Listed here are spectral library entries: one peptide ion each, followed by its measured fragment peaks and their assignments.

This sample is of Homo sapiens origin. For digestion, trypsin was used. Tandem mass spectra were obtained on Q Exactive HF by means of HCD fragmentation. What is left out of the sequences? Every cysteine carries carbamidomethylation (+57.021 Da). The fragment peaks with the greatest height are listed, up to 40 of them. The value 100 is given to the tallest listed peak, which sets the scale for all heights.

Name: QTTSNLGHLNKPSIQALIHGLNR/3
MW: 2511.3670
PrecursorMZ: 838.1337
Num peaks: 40
175.119 10 y1
185.092 11 int. PS
230.114 10 b2
298.667 7 y5(2+)
392.156 9
459.269 25 y4
596.327 47 y5
628.294 11 b6-17
659.884 22 y12(2+)
709.412 34 y6
723.924 9
780.952 8 y14(2+)
781.464 8
785.364 19
806.936 7
820.454 7
821.408 7
822.511 26
826.456 20
832.131 36 p-18(3+)
832.458 100 p-17(3+)
893.531 37 y8
893.977 7 b17-17(2+)
906.023 11 y16(2+)
934.536 28 y17(2+)
935.515 12
991.075 9 y18(2+)
1021.592 37 y9
1031.507 8
1048.097 7 y19(2+)
1048.594 10 y19(2+) isotope
1049.504 13 b10-17
1066.528 7 b10
1091.618 10 y20(2+)
1134.676 9 y10
1142.146 18 y21(2+)
1177.603 13 b11-17
1178.582 14
1221.713 10 y11
1318.765 50 y12
Certainty: almost certain